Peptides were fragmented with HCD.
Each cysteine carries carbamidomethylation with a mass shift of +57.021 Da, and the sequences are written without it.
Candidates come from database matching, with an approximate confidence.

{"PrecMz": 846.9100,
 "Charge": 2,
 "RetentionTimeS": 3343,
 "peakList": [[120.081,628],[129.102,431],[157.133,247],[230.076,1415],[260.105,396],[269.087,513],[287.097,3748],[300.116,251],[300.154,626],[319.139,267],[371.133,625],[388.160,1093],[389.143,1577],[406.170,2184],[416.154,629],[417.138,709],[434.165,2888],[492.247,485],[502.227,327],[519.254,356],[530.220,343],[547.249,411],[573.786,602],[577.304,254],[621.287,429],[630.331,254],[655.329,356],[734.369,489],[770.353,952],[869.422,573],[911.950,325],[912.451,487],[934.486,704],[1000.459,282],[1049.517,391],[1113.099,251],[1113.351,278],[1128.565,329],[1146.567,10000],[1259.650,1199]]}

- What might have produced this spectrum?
  DNGFIPDSLLEDVMK
Confidence: firm, 99%

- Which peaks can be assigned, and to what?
  - F immonium, 120.081
- y1-H2O, 129.102
- b2, 230.076
- b3-H2O, 269.087
- b3, 287.097
- internal-PDS, 300.116
- internal-NGF, 319.139
- a4, 406.170
- b4-H2O, 416.154
- b4-NH3, 417.138
- b4, 434.165
- y4, 492.247
- a5, 519.254
- b5-NH3, 530.220
- b5, 547.249
- y10^2, 573.786
- y5, 621.287
- y11^2, 630.331
- internal-PDSLLE, 655.329
- y6, 734.369
- y8, 934.486
- y9, 1049.517
- y10-H2O, 1128.565
- y10, 1146.567
- y11, 1259.650

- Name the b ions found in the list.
  b2, b3, b4 and b5.